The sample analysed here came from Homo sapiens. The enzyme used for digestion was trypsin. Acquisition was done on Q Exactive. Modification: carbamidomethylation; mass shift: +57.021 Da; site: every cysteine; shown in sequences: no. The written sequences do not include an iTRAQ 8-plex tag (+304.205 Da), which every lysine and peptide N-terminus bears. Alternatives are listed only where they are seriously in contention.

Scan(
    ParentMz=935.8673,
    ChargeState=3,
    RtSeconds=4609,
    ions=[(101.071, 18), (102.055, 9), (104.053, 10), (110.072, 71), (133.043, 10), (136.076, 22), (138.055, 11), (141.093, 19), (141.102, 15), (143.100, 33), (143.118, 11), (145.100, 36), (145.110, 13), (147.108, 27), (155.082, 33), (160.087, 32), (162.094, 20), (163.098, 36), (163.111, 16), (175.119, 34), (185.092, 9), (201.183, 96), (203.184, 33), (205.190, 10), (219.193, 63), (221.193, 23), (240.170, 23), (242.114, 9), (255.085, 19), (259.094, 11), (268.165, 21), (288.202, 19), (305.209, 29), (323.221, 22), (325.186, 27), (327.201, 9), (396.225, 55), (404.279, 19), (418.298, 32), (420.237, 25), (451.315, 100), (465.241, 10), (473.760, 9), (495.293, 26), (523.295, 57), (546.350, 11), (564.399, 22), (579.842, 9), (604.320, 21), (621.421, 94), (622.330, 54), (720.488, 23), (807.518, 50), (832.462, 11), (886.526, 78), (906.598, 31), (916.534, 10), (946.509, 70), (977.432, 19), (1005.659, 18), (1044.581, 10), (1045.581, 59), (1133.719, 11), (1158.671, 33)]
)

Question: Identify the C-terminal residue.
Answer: Lysine, written K.

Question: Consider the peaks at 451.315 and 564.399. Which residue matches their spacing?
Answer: They sit 113.084 apart, and that matches leucine or isoleucine (L/I) (residue mass 113.084).

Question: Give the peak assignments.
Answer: 451.315 [y1]; 564.399 [y2]; 621.421 [y3]; 720.488 [y4]; 807.518 [y5]; 906.598 [y6]; 1005.659 [y7]; 1133.719 [y8]; 420.237 [b1]; 622.330 [b3]; 832.462 [b5]; 946.509 [b6]; 1045.581 [b7]; 1158.671 [b8]; 604.320 [b3-H2O]; 242.114 [SPG internal]; 268.165 [PGI internal]; 325.186 [PLN internal]; 327.201 [LNV internal]; 396.225 [PGIQ internal]; 495.293 [PGIQV internal]; 101.071 [immonium Q]; 133.043 [immonium C(cam)]; 305.209 [whole tag]

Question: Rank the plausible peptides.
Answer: DTTPLNVLCSPGIQVVSVGIK
Est. probability: 99%